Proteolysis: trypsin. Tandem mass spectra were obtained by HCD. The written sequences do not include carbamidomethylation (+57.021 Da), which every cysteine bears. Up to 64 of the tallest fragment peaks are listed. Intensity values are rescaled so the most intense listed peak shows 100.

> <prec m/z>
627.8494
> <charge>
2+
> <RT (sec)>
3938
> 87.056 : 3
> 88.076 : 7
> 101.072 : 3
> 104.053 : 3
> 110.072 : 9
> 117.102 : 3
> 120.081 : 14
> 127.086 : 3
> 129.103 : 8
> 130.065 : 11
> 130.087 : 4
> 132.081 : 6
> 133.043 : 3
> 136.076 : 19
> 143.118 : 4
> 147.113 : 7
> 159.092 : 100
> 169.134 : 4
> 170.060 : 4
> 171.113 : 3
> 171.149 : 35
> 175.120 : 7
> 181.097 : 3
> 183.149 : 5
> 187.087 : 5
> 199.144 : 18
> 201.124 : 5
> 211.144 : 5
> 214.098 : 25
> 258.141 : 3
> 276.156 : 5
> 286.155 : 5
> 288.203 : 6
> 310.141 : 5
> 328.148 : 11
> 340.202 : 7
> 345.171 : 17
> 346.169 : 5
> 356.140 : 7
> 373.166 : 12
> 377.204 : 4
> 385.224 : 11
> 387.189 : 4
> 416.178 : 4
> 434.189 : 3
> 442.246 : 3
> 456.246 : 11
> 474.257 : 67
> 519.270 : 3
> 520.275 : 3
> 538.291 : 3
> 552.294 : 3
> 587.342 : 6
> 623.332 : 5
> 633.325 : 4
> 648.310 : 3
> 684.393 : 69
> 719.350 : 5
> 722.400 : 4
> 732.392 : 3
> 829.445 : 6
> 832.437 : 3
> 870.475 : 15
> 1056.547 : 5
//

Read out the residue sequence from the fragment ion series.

Converting the precursor at m/z 627.8494 (2+) to neutral mass gives 1253.684 Da.

y series read C-terminus first; origin at water plus a proton (19.018):
y1 147.113: +128.095 = K
y2 276.156: +129.043 = E
y3 377.204: +101.048 = T
y4 474.257: +97.053 = P
y5 587.342: +113.085 = L/I
y6 684.393: +97.051 = P
y7 870.475: +186.082 = W
y8 1056.547: +186.072 = W
Subtracting the last y ion from MH+: 198.14 = maybe V + V

b series, N-terminal end first, starting from the mass of a proton (1.007):
b2 199.144: +198.137 = maybe V + V
b3 385.224: +186.080 = W

Sequence with mass gaps: {198.137}WWPLPTEK. L is written for L/I.

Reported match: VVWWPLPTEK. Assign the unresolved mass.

198.137 Da is VV, whose residues add up to 198.137.
Whole peptide: calculated 1253.681 Da, measured 1253.684.

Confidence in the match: almost certain, 99%
Labelled peaks:
129.103: y_1-H2O+
130.087: y_1-NH3+
147.113: y_1+
159.092: Imm-W
171.149: a_2+
183.149: PL-CO internal
199.144: b_2+
211.144: PL internal
276.156: y_2+
286.155: VW internal
310.141: PTE-H2O internal
328.148: PTE internal
345.171: WW-CO internal
373.166: WW internal
377.204: y_3+
385.224: b_3+
456.246: y_4-H2O+
474.257: y_4+
538.291: PLPTE internal
587.342: y_5+
684.393: y_6+
870.475: y_7+
1056.547: y_8+